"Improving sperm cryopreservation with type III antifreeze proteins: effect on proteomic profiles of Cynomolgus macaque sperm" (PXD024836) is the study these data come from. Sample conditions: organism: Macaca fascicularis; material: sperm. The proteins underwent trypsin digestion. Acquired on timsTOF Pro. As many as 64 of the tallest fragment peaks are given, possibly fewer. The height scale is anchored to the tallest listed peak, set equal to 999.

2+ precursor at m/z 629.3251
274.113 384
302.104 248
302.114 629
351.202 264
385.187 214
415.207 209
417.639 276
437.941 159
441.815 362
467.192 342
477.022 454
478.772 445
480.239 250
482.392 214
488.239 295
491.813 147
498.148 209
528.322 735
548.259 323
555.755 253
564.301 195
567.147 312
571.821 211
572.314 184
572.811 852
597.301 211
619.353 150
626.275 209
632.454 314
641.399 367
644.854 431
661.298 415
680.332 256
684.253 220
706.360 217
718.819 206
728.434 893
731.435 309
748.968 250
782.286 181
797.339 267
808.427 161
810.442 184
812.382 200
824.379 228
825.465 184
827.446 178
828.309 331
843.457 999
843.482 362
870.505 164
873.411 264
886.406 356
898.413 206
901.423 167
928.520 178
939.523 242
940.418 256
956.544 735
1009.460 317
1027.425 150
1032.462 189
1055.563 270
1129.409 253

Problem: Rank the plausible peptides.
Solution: DWLDSIRPQK [near certain, 99%]

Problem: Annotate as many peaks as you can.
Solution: {"528.322": "y4", "641.399": "y5", "728.434": "y6", "843.457": "y7", "956.544": "y8", "478.772": "y8++", "571.821": "y9++", "302.114": "b2", "825.465": "y7-H2O", "939.523": "y8-NH3", "274.113": "a2"}

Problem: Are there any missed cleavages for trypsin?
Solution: Count: 0.